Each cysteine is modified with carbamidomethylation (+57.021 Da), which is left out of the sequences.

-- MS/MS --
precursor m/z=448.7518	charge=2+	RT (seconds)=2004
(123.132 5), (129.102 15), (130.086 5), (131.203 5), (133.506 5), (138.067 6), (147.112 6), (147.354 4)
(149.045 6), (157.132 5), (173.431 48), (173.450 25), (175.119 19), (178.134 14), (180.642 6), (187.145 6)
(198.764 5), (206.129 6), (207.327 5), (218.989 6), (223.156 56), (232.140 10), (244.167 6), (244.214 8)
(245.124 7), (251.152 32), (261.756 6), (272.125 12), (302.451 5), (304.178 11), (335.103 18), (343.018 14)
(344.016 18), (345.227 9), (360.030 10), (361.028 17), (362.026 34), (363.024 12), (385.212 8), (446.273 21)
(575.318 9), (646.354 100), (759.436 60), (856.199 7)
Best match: HLAEAISR
Match confidence: secure, 99%
PTMs: none
Share of listed intensity explained: 48%
From protein: Outer dynein arm-docking complex subunit 2 (Odad2, B2RY50)
Organism: Mus musculus
Order not shown by the fragments: A5-S7
Peak labels: 175.119 is y1; 223.156 is a2; 245.124 is y2-NH3; 251.152 is b2; 272.125 is int(AEA); 304.178 is b3-H2O; 446.273 is y4; 575.318 is y5; 646.354 is y6; 759.436 is y7

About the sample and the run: Source organism: Mus musculus. Protein digestion was performed with trypsin. Spectra were acquired by HCD fragmentation.